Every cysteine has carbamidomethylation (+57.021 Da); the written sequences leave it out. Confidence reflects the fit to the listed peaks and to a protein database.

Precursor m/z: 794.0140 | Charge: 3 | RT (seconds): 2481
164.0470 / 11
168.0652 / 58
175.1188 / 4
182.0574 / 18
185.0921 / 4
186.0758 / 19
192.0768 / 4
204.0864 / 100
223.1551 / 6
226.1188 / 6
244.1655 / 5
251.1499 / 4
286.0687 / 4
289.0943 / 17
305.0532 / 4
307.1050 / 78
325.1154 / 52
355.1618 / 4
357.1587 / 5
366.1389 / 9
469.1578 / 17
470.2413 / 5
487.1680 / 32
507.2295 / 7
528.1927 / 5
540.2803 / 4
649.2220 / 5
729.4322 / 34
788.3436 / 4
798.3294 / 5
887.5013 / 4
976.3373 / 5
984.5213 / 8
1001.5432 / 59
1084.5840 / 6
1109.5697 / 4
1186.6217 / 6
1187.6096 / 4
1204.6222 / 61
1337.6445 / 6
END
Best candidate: N[+1378.4757]GTPCVLLK - good, 90%
Monoisotopic mass: 2379.0132 Da; Error: +2.9 ppm; Neutral mass: 2379.020 Da
Fragment annotation: 168.07 -> HexNAc-2H2O oxonium | 186.08 -> HexNAc-H2O oxonium | 204.09 -> HexNAc oxonium | 357.16 -> int. PCV | 366.14 -> HexHexNAc oxonium | 470.24 -> int. PCVL | 528.19 -> Hex2HexNAc oxonium | 729.43 -> y6 | 887.50 -> y8 | 1001.54 -> Y0 | 1204.62 -> Y1

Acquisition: Organisms in this study: Homo sapiens and Doryteuthis pealeii. Digestion: trypsin. Fragmentation by HCD; spectra measured on Orbitrap Exploris 480.